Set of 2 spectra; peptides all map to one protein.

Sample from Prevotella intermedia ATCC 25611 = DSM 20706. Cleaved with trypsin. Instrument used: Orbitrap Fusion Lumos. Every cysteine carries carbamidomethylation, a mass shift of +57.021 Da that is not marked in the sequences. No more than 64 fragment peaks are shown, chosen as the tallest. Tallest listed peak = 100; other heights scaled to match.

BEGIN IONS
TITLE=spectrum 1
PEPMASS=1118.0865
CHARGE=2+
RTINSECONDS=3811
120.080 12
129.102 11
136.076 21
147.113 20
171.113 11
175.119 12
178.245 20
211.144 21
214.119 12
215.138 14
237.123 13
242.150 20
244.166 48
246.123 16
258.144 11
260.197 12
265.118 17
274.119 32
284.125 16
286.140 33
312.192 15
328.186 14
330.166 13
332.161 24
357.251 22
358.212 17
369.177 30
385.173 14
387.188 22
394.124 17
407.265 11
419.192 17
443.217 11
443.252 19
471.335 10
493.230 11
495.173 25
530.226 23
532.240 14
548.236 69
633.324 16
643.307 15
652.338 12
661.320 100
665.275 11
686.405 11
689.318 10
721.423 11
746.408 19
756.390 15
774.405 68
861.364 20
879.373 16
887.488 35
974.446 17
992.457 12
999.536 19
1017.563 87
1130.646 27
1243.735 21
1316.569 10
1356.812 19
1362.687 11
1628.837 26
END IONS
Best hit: DGLTYDDVLLIPAYSEILPK, 90%
Peak assignments: 661.320 -> internal-PAYSEI; 1017.563 -> y9; 548.236 -> internal-PAYSE; 244.166 -> y2; 286.140 -> b3; 369.177 -> b4-H2O; 1130.646 -> y10; 495.173 -> internal-TYDD; 332.161 -> internal-PAY; 387.188 -> b4; 357.251 -> y3; 136.076 -> Imm-Y; 1243.735 -> y11; 861.364 -> b8-H2O; 147.113 -> y1; 1356.812 -> y12; 443.252 -> internal-SEIL; 394.124 -> internal-YDD; 974.446 -> b9-H2O; 419.192 -> internal-PAYS; 879.373 -> b8; 532.240 -> b5-H2O; 328.186 -> internal-DVL; 330.166 -> internal-SEI; 992.457 -> b9; 258.144 -> a3; 493.230 -> internal-LTYD; 443.217 -> internal-DDVL; 665.275 -> b6; 129.102 -> y1-H2O; 686.405 -> y6

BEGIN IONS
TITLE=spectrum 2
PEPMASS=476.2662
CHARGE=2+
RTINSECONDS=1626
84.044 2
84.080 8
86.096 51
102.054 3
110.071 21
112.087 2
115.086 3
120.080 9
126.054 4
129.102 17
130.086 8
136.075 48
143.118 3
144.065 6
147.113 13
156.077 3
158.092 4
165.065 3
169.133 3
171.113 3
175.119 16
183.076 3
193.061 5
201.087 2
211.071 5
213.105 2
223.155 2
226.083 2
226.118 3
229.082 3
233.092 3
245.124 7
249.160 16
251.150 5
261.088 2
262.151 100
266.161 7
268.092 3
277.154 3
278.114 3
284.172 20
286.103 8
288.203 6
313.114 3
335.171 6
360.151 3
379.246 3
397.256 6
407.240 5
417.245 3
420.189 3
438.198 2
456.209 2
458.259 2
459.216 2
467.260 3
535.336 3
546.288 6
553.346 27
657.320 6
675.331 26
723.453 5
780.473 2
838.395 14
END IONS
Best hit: (+42.01)-EGGIGVIHK, 85%
Peak assignments: 86.096 -> Imm-L/I; 553.346 -> y5; 110.071 -> Imm-H; 284.172 -> y2; 129.102 -> y1-H2O; 147.113 -> y1; 84.080 -> Imm-K-NH3; 130.086 -> y1-NH3; 286.103 -> b3; 266.161 -> y2-H2O; 144.065 -> a1; 397.256 -> y3; 723.453 -> y7; 211.071 -> b2-H2O; 407.240 -> internal-GVIH; 379.246 -> y3-H2O; 467.260 -> p-H2O(2+); 229.082 -> b2; 268.092 -> b3-H2O; 102.054 -> Imm-E; 456.209 -> b5; 201.087 -> a2; 780.473 -> y8; 438.198 -> b5-H2O; 84.044 -> Imm-E-H2O

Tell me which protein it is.
Inosine-5'-monophosphate dehydrogenase (guaB, A0A0S3ULB8).

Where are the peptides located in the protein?
DGLTYDDVLLIPAYSEILPK (22-41), EGGIGVIHK (79-87).

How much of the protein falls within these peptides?
29 of 504 residues (6%).